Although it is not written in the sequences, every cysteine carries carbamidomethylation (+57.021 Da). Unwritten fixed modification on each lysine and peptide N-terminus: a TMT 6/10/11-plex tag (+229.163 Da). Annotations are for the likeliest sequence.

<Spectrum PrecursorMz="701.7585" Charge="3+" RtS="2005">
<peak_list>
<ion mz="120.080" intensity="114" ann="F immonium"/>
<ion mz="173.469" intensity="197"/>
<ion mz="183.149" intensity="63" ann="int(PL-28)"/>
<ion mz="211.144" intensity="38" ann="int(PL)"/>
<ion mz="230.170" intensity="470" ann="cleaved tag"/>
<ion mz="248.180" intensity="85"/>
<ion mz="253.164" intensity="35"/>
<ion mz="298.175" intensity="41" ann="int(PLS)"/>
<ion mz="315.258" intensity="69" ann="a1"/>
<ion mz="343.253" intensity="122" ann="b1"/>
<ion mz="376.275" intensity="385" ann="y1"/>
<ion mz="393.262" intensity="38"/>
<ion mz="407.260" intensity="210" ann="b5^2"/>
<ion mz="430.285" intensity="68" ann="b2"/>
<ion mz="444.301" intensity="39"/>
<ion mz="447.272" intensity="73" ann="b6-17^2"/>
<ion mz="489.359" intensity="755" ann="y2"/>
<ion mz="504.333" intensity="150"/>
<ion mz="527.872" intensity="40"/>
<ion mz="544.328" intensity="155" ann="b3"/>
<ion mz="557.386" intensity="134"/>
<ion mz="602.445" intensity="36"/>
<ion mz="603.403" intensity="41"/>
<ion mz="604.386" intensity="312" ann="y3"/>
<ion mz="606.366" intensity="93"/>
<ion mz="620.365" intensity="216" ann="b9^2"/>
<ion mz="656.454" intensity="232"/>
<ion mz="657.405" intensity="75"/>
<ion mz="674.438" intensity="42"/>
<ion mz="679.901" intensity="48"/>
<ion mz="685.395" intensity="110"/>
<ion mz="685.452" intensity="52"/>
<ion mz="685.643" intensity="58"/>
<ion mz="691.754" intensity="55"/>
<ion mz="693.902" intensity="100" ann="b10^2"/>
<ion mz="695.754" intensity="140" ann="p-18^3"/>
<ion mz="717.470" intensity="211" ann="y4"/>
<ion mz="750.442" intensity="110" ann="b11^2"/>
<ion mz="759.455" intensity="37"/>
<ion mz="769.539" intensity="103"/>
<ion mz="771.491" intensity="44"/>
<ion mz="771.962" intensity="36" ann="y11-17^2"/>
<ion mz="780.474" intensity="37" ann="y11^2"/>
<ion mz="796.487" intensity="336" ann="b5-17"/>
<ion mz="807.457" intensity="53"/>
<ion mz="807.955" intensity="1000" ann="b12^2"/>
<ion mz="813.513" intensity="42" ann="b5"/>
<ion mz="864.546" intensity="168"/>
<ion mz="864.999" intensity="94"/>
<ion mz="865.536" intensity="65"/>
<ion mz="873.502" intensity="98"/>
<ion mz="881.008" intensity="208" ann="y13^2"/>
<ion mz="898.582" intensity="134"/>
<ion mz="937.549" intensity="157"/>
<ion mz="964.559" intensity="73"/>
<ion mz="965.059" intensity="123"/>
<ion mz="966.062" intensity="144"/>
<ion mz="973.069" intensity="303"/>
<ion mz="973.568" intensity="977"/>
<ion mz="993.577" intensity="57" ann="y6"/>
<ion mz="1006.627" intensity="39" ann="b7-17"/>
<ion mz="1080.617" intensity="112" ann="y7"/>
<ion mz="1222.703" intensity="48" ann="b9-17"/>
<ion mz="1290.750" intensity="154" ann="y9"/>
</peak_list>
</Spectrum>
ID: LSNLRPLSEFLDLK
Chance of being right: 99%
Mods: only the fixed ones
Formula: C91[13C]8H165N21[15N]2O26
Calculated monoisotopic mass: 2102.2505 Da
Precursor error: +1.5 ppm
Intensity explained: 58%
Backbone bonds with an ion: 11 of 13
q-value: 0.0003
Protein: Putative ER to golgi transport protein (CTHT_0073050, G0SHR0)
Position in protein: 33-46
Order taken from the database: L4-R5, P6-L7

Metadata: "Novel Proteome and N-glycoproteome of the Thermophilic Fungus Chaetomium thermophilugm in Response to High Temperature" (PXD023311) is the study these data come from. The sample analysed here came from Thermochaetoides thermophila. Experimental condition: strain: CGMCC 3.17990; material: mycelium; medium: CCM medium; time: 3 days growth; temperature: 30, 50 and 55 °C mixed in one TMT set; fraction: 7. Peptides were generated by digestion with trypsin. Fragment spectra were generated by HCD and measured on Q Exactive Plus.